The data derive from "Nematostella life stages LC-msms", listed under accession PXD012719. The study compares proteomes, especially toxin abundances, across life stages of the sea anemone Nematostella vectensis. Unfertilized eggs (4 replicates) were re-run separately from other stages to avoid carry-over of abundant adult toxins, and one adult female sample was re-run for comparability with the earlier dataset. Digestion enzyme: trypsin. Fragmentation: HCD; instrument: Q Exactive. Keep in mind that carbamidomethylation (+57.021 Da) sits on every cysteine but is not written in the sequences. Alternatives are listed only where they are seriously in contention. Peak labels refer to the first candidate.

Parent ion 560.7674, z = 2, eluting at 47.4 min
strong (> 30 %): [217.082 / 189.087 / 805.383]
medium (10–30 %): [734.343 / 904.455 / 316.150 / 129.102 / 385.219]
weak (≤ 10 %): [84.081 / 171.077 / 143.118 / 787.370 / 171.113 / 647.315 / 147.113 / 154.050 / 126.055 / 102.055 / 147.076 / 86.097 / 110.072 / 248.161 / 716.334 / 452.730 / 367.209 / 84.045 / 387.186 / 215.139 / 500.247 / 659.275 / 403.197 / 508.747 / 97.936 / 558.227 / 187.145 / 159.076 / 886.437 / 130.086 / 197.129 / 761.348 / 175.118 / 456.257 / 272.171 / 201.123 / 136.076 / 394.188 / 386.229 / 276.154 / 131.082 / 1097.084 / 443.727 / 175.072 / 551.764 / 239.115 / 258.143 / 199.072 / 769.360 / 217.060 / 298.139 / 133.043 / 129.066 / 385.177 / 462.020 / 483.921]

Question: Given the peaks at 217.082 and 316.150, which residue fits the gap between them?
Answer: A residue mass of 99.068, that of valine (V), matches the observed gap of 99.068.

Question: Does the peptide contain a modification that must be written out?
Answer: Negative.

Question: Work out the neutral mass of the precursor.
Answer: From (m/z − 1.00728) × 2 we get 1119.520 Da.

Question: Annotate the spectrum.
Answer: {"y1": 147.11, "y2": 248.16, "y3": 385.22, "y4": 500.25, "y5": 647.32, "y6": 734.34, "y7": 805.38, "y7++": 403.20, "y8": 904.46, "y8++": 452.73, "b2": 217.08, "b3": 316.15, "b4": 387.19, "y1-H2O": 129.10, "y1-NH3": 130.09, "y3-H2O": 367.21, "y6-H2O": 716.33, "y7-H2O": 787.37, "y7-H2O++": 394.19, "y8-H2O": 886.44, "y8-H2O++": 443.73, "b2-H2O": 199.07, "b3-H2O": 298.14, "a2": 189.09, "prec-H2O++": 551.76, "internal-AS-CO": 131.08, "internal-VA-CO": 143.12, "internal-AS": 159.08, "internal-VA": 171.11, "internal-HT": 239.12, "internal-VAS": 258.14, "Imm-E-H2O": 84.05, "Imm-K-NH3": 84.08, "Imm-E": 102.06, "Imm-H": 110.07}

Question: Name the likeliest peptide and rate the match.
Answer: SEVASFDHTK (firm, 99%)

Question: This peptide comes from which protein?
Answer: Thypedin (NEMVEDRAFT_v1g238389, A7RHW3), residues 203 to 212.